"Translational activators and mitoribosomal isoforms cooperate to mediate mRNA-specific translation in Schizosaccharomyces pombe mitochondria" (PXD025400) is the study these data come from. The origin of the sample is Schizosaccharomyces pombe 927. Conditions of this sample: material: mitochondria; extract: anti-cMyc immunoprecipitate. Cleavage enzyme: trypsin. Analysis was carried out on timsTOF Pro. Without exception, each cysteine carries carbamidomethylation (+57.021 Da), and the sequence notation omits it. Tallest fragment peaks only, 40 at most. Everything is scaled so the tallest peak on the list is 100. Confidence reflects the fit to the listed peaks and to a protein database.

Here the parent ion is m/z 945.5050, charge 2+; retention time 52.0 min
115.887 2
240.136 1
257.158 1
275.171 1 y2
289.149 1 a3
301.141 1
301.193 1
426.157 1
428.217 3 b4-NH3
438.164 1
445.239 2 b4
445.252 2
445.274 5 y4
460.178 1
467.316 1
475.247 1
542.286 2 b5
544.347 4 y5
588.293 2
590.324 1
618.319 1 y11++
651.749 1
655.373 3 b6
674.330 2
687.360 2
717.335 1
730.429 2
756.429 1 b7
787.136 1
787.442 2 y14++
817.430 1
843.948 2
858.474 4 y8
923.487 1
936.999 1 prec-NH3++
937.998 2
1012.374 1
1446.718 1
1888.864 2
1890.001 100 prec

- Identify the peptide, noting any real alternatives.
  TSQKPITFEEGQVVAQK, almost certain

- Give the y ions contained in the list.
  y2, y4, y5, y8, y11 and y14.